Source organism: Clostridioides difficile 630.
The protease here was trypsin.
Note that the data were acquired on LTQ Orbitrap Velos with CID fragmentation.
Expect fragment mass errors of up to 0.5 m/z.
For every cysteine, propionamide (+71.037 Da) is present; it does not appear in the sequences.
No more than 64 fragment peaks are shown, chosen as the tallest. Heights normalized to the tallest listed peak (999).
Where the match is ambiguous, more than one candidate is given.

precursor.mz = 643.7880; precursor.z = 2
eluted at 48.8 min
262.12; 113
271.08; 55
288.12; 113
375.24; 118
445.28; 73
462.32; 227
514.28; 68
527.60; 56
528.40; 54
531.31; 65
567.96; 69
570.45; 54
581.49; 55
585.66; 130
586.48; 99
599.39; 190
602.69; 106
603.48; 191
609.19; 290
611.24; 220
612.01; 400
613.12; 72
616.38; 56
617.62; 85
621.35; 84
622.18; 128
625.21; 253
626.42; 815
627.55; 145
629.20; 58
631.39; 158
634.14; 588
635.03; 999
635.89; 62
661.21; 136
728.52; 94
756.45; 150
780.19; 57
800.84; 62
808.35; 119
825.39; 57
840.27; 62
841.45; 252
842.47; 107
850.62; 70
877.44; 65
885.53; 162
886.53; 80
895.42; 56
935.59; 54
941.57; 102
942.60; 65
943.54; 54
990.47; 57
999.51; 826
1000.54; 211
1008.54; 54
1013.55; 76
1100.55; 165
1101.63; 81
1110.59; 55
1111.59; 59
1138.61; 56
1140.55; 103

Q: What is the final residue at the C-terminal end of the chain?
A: Residue: lysine (K).

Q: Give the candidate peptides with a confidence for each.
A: WTNEM[+15.9949]FSLDK
ID confidence: 99%

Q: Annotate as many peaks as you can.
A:
262.12 → y2+
375.24 → y3+
462.32 → y4+
756.45 → y6+
885.53 → y7+
999.51 → y8+
1100.55 → y9+
288.12 → b2+
531.31 → b4+
825.39 → b6+
1140.55 → b9+
445.28 → y4-NH3+
514.28 → b4-NH3+
661.21 → b5-NH3+
808.35 → b6-NH3+
895.42 → b7-NH3+
1008.54 → b8-NH3+
635.03 → precursor-H2O++
886.53 → y7+ iso1
1000.54 → y8+ iso1
1101.63 → y9+ iso1

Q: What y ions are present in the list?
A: y2, y3, y4, y6, y7, y8 and y9.